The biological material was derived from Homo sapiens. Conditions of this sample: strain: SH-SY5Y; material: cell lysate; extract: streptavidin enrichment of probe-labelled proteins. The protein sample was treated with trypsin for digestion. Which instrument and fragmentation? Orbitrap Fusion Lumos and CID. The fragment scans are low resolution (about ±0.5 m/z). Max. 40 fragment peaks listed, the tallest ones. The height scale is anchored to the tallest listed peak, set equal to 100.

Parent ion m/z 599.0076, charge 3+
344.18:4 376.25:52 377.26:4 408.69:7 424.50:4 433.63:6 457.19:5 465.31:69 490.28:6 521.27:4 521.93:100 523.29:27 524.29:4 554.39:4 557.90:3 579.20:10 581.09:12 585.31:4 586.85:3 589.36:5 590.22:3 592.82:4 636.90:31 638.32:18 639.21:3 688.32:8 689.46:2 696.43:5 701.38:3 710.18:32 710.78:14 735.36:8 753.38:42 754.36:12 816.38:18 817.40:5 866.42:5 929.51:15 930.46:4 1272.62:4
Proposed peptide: [TMT6plex]-EMVVQLLDDFK[TMT6plex]
Confidence: confident, 99%
PTMs: a TMT 6/10/11-plex tag on the N-terminus and a TMT 6/10/11-plex tag on K11
Chemical formula: C76[13C]8H137N15[15N]2O23S
Theoretical neutral mass: 1794.0003 Da
Error: +0.4 ppm
Bonds covered: 8 of 10
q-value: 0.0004
Protein: SRSF protein kinase 1 (SRPK1, Q96SB4)
Residues: 142-152
Species: Homo sapiens
Residues whose order the peaks leave open: E1-V3
Annotation: 376.25 -> y1 | 408.69 -> b5(2+) | 433.63 -> y5(2+) | 465.31 -> b6(2+) | 521.93 -> b7(2+) | 523.29 -> y2 | 524.29 -> y2 isotope | 554.39 -> y7(2+) | 579.20 -> b8(2+) | 589.36 -> b3 | 636.90 -> b9(2+) | 638.32 -> y3 | 639.21 -> y3 isotope | 688.32 -> b4 | 689.46 -> b4 isotope | 701.38 -> b10-H2O(2+) | 710.18 -> b10(2+) | 735.36 -> y4-H2O | 753.38 -> y4 | 754.36 -> y4 isotope | 816.38 -> b5 | 817.40 -> b5 isotope | 866.42 -> y5 | 929.51 -> b6 | 930.46 -> b6 isotope | 1272.62 -> b9